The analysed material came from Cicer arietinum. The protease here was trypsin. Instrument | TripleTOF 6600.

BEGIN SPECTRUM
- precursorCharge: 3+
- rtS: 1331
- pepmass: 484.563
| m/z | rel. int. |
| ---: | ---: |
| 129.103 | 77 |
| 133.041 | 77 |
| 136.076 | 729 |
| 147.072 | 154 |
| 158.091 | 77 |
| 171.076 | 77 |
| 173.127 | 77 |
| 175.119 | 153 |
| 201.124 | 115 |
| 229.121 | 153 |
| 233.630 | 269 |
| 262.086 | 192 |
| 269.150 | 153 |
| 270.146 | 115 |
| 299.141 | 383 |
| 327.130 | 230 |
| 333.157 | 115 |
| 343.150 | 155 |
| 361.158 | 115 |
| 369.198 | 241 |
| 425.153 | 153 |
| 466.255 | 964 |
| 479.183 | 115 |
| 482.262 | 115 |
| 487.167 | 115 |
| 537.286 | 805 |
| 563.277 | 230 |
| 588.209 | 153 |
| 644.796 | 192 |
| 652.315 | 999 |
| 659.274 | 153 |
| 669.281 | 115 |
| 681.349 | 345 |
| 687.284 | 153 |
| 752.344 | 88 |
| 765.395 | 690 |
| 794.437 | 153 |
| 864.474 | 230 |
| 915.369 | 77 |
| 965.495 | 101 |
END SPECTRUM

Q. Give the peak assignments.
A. 136.076 immonium Y, 158.091 y1-NH3, 173.127 int. TV-CO, 175.119 y1, 201.124 int. TV, 233.630 y4++, 262.086 int. C[Carbamidomethyl]T, 269.150 y5++, 299.141 a2, 327.130 b2, 369.198 y3, 466.255 y4, 487.167 b3, 537.286 y5, 563.277 y10++, 588.209 b4, 652.315 y6, 669.281 b5-H2O, 687.284 b5, 765.395 y7, 864.474 y8

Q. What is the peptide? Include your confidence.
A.
#1 YYC[Carbamidomethyl]TVIDAPGHR: almost certain

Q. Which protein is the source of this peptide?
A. Polyadenylate-binding protein RBP45-like (LOC105852085, A0A1S3E6X0), residues 284 to 295 (not unique: other genes encoding it, 6).

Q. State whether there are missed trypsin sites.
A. Zero.

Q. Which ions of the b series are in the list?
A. b2, b3, b4 and b5.